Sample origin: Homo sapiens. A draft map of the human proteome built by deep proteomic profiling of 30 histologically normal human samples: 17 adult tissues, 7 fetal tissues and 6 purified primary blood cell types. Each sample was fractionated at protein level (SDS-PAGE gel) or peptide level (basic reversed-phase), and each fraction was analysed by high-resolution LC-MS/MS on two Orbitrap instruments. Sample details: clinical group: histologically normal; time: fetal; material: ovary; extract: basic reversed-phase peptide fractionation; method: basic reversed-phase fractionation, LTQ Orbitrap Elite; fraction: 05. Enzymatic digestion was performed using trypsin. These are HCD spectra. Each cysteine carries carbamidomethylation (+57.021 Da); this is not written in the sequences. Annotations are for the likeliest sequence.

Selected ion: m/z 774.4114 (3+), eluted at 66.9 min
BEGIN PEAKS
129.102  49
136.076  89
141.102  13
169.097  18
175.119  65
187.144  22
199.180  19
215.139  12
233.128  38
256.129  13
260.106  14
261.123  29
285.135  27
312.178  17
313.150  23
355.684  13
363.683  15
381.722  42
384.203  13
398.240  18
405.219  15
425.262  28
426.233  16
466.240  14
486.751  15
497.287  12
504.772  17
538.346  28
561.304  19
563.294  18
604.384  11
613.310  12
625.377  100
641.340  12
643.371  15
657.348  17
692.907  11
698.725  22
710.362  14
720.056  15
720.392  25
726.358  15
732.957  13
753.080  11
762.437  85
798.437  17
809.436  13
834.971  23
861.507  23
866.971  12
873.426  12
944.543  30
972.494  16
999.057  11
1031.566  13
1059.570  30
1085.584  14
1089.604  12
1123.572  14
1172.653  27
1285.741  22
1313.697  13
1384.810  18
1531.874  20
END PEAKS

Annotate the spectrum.
  175.119 y1 +R
  312.178 y2 +H
  425.262 y3 +L
  538.346 y4 +L
  625.377 y5 +S
  762.437 y6 +H
  381.722 y6 2+
  861.507 y7 +V
  504.772 y8 2+ +M[+15.9949]
  1123.572 y9 +D
  798.437 y13 2+
  866.971 y14 2+ +H
  720.056 y19 3+
  261.123 b2 +YP
  726.358 b7
  363.683 b7 2+
  873.426 b8 +F
  972.494 b9 +V
  486.751 b9 2+
  1085.584 b10 +L
  1313.697 b12 +LD
  657.348 b12 2+
  944.543 y8-CH4SO
  1059.570 y9-CH4SO
  1172.653 y10-CH4SO
  1285.741 y11-CH4SO
  1384.810 y12-CH4SO
  1531.874 y13-CH4SO
  834.971 y14-CH4SO 2+
  233.128 a2
  753.080 p-CH4SO 3+
  141.102 int(PA-CO)
  169.097 int(PA)
  256.129 int(PAS)
  285.135 int(HF)
  313.150 int(PASG)
  384.203 int(HFV)
  426.233 int(PASGI)
  497.287 int(IHFV)
  563.294 int(PASGIH)
  136.076 Imm-Y
  720.392 y19 3+ 13C

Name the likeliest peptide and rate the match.
YPASGIHFVLLDM[+15.9949]VHSLLHR
How sure: confident, 98%